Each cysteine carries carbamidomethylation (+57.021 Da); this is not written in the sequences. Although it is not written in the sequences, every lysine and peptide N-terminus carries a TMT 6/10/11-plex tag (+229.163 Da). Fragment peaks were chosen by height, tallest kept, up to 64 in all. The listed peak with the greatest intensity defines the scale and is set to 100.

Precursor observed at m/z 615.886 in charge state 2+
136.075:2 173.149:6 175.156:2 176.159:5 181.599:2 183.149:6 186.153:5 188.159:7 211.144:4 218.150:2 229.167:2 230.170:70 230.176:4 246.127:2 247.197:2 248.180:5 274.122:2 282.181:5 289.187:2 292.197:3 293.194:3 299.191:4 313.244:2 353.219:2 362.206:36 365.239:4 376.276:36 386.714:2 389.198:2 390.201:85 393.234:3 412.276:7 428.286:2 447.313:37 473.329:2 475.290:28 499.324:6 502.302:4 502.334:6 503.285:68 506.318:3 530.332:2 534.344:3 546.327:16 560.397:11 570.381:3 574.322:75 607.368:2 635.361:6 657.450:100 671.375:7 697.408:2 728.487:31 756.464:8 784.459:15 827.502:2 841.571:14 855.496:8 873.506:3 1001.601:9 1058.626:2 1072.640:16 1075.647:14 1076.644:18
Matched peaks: 183.149: int(LP-CO); 211.144: int(LP); 230.170: intact tag; 282.181: int(ALP); 353.219: int(AALP); 362.206: a1; 376.276: y1; 390.201: b1; 473.329: y2; 475.290: a2; 503.285: b2; 546.327: a3; 574.322: b3; 607.368: parent-NH3 2+; 657.450: y4; 728.487: y5; 827.502: a6; 841.571: y6; 855.496: b6
Interpretation: CLAALPK (moderate, 75%)
Measured neutral mass: 1229.757 Da

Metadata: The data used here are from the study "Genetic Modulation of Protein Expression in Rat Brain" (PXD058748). The biological source of the sample is Rattus norvegicus. Sample details: material: whole brain. Protein cleavage by trypsin. Fragmentation by HCD; spectra measured on Orbitrap Fusion.